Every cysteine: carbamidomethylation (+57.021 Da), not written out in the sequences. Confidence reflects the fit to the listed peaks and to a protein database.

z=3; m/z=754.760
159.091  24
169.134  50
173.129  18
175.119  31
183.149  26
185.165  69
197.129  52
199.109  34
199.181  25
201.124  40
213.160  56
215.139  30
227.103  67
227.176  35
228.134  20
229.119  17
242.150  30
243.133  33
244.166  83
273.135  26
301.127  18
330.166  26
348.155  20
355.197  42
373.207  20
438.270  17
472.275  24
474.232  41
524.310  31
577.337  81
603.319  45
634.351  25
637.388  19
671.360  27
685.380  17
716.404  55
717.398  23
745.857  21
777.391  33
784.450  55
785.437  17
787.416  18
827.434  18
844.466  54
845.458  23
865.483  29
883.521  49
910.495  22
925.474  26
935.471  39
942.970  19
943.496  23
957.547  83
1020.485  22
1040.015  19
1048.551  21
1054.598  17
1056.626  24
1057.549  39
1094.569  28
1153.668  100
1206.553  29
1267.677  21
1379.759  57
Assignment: VILESIEVPEPVIQLMVEPK
Assignment confidence: almost certain, 99%
Also possible: n/a
Formula: C104H176N22O31S | Bonds covered: 12 of 19 | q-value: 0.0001 | Measured neutral mass: 2261.258 Da
Annotation:
159.091  24 (?)
169.134  50 (internal VP-CO)
173.129  18 (internal SI-CO)
175.119  31 (?)
183.149  26 (?)
185.165  69 (a2)
197.129  52 (internal VP)
199.109  34 (internal PE-CO)
199.181  25 (internal IL-CO)
201.124  40 (internal SI)
213.160  56 (b2)
215.139  30 (internal LE-CO)
227.103  67 (internal PE)
227.176  35 (internal IL)
228.134  20 (?)
229.119  17 (internal EV)
242.150  30 (internal IQ)
243.133  33 (internal LE)
244.166  83 (y2)
273.135  26 (?)
301.127  18 (?)
330.166  26 (internal LES)
348.155  20 (?)
355.197  42 (y3-H2O)
373.207  20 (y3)
438.270  17 (internal PVIQ)
472.275  24 (y4)
474.232  41 (?)
524.310  31 (b5-H2O)
577.337  81 (y10++)
603.319  45 (y5)
634.351  25 (?)
637.388  19 (b6-H2O)
671.360  27 (?)
685.380  17 (?)
716.404  55 (y6)
717.398  23 (?)
745.857  21 (?)
777.391  33 (?)
784.450  55 (b7)
785.437  17 (?)
787.416  18 (?)
827.434  18 (y7-NH3)
844.466  54 (y7)
845.458  23 (?)
865.483  29 (?)
883.521  49 (b8)
910.495  22 (?)
925.474  26 (?)
935.471  39 (?)
942.970  19 (?)
943.496  23 (?)
957.547  83 (y8)
1020.485  22 (?)
1040.015  19 (?)
1048.551  21 (?)
1054.598  17 (?)
1056.626  24 (y9)
1057.549  39 (?)
1094.569  28 (?)
1153.668  100 (y10)
1206.553  29 (?)
1267.677  21 (?)
1379.759  57 (y12)

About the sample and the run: Protein digestion was performed with trypsin.